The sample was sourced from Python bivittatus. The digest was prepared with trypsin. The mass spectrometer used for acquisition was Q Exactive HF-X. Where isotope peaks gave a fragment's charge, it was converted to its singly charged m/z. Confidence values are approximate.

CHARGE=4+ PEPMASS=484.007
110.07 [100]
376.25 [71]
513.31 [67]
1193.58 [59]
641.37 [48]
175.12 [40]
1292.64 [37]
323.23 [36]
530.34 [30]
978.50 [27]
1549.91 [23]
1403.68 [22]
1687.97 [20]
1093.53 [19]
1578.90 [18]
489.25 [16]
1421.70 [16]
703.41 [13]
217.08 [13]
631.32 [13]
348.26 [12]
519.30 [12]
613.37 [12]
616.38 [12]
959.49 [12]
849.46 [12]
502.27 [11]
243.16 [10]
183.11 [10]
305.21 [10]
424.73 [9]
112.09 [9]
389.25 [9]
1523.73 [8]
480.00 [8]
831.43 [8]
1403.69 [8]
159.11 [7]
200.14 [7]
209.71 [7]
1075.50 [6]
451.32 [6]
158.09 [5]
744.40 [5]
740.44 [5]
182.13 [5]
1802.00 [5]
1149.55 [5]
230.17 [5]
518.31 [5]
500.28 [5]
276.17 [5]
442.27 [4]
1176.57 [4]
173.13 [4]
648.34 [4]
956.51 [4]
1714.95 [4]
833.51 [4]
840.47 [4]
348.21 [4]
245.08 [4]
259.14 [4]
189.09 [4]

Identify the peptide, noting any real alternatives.
(tmtpro)-AHQVTDESLESTRR (confidence 99%)

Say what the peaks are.
110.07 [Imm-H] | 112.09 [Imm-R-17] | 158.09 [y1-17] | 175.12 [y1] | 189.09 [internal ST] | 217.08 [internal TD] | 245.08 [internal DE] | 305.21 [tag ion] | 348.26 [a1] | 376.25 [b1] | 424.73 [y7(2+)] | 489.25 [y8(2+)] | 502.27 [y4-17] | 513.31 [b2] | 519.30 [y4] | 613.37 [a3] | 631.32 [y5-17] | 641.37 [b3] | 648.34 [y5] | 740.44 [b4] | 744.40 [y6-17] | 831.43 [y7-17] | 956.51 [b6] | 959.49 [y8-18] | 1075.50 [y9-17] | 1193.58 [y10] | 1292.64 [y11] | 1403.68 [y12-17]

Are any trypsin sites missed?
Missed sites: 1, after R13.

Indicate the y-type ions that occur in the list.
y1, y4, y5, y7, y8, y10 and y11.